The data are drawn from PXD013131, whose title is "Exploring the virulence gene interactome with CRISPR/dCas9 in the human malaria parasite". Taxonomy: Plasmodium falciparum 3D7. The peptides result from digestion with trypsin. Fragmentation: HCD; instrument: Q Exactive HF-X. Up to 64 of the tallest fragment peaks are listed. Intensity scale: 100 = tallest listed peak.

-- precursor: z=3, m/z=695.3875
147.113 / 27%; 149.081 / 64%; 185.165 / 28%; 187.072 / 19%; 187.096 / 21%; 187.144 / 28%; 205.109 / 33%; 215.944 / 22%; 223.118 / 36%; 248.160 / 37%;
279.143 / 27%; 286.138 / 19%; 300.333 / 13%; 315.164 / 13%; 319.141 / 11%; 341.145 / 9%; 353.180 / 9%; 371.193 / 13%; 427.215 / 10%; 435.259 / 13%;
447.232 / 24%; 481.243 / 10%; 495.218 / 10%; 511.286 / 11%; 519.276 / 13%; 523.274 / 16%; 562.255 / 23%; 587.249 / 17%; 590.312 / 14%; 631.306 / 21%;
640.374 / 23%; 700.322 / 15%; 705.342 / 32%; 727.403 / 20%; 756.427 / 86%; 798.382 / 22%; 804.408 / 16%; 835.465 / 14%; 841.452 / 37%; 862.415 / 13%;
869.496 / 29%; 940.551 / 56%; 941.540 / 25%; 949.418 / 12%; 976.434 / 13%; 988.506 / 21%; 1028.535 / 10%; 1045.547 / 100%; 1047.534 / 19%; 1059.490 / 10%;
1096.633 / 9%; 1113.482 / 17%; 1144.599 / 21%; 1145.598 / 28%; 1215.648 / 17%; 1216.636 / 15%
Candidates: {"STIKPATGIAVGFNSGHVVTK": "near certain, 99%"}
Modifications: none | Mass error: -0.9 ppm | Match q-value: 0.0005 | Source protein: 60S ribosomal protein L36 (PF3D7_1109900, Q8I713) | Observed mass: 2083.141 Da | Order not fixed by the main ion series: S1-G8, G16-V19
Fragment assignments: y10 1045.55; b8 756.43; b10 940.55; y2 248.16; y8 841.45; b9 869.50; y11 13C 1145.60; y1 147.11; y6 640.37; y9 988.51; y11 1144.60; y7 727.40; y12 1215.65; y10²⁺ 523.27; b9²⁺ 435.26; internal GFN 319.14; internal PATGIA 511.29; y10-NH3 1028.54; b12 1096.63